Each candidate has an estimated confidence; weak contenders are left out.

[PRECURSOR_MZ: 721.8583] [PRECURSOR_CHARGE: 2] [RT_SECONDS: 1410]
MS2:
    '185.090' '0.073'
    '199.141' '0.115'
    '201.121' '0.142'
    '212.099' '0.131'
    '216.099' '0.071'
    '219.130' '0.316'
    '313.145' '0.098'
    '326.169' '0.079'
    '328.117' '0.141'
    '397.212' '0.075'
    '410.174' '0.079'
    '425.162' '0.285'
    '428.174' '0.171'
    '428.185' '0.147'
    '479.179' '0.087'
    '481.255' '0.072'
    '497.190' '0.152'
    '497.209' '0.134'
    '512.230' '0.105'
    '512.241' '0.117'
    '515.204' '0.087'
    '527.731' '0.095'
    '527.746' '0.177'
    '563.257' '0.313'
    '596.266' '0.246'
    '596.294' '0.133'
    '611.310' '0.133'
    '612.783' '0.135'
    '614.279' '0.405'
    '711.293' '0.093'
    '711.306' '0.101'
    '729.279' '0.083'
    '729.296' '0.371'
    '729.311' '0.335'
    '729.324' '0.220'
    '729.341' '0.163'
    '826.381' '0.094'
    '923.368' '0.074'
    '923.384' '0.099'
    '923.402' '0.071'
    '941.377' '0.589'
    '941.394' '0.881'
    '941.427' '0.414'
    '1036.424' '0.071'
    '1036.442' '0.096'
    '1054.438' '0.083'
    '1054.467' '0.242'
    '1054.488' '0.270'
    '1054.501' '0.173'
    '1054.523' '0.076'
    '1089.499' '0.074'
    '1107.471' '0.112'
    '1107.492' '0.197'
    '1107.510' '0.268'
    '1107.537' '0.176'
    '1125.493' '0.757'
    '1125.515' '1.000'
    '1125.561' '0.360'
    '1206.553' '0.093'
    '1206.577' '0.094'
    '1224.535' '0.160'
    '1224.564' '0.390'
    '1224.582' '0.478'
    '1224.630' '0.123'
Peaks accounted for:
a2: 185.090
y2-H2O: 201.121
y2: 219.130
int. PNT: 313.145
int. PDL: 326.169
int. DPD: 328.117
int. PDLA: 397.212
b4-H2O: 410.174
b4: 428.174
b5-H2O: 497.190
b5: 515.204
b6-H2O: 596.266
b6: 614.279
b7-H2O: 711.293
b7: 729.311
b8: 826.381
b9-H2O: 923.368
b9: 941.377
b10-H2O: 1036.442
b10: 1054.467
b11-H2O: 1107.492
b11: 1125.515
b12-H2O: 1206.553
b12: 1224.582
What it could be:
1) DPNTSVDPDLAVVT 99%
Mods: none; Formula: C61H99N15O25; Monoisotopic mass: 1441.6937 Da; Precursor mass error: +5.8 ppm; Bond coverage: 9 of 13; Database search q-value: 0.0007; Protein: Heat shock 70 kDa protein 13 (HSPA13, P48723); Organism: Homo sapiens; Measured neutral mass: 1441.702 Da; Residues the ladder does not order: D1-T4, V13-T14

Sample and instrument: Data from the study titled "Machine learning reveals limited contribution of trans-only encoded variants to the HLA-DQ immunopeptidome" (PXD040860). Derived from Homo sapiens. The analysis was done without digesting the sample with a protease. Spectra from TripleTOF 5600.